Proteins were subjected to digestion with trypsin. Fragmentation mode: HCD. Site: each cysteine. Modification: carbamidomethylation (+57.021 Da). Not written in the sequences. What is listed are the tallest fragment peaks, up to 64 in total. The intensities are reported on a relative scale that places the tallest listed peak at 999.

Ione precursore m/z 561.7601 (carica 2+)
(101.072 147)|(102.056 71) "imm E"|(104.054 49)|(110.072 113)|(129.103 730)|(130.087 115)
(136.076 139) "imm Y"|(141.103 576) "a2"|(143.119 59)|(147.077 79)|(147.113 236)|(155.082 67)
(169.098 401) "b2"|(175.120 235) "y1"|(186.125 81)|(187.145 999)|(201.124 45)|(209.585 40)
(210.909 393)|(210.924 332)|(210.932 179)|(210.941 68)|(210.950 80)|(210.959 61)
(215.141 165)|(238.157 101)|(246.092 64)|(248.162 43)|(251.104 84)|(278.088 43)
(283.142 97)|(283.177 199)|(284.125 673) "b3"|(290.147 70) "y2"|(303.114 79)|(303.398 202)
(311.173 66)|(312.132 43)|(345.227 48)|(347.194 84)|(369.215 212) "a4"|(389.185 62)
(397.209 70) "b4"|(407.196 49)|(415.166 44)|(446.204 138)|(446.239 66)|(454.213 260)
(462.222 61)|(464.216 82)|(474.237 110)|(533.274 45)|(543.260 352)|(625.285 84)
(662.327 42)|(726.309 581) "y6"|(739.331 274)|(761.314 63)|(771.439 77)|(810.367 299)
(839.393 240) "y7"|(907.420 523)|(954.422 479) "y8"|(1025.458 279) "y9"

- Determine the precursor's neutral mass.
  Result 1121.506 Da; calc: (m/z − 1.00728) × 2.

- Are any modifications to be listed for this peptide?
  Negative.

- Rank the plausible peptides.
  PADIYGSEDR
Estimated confidence: firm

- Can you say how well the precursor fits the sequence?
  The calculated m/z comes out at 561.7567, for an error of +6.0 ppm.

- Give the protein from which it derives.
  NADH dehydrogenase [ubiquinone] 1 alpha subcomplex subunit 9, mitochondrial (CG6020-RA, A0A024E3A5), residues 220 to 229 (not unique: other genes encoding it, 2).

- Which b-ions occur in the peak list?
  b2, b3 and b4.

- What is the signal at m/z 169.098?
  It is b2 at m/z 169.098: the first 2 residues (PA), charge 1+.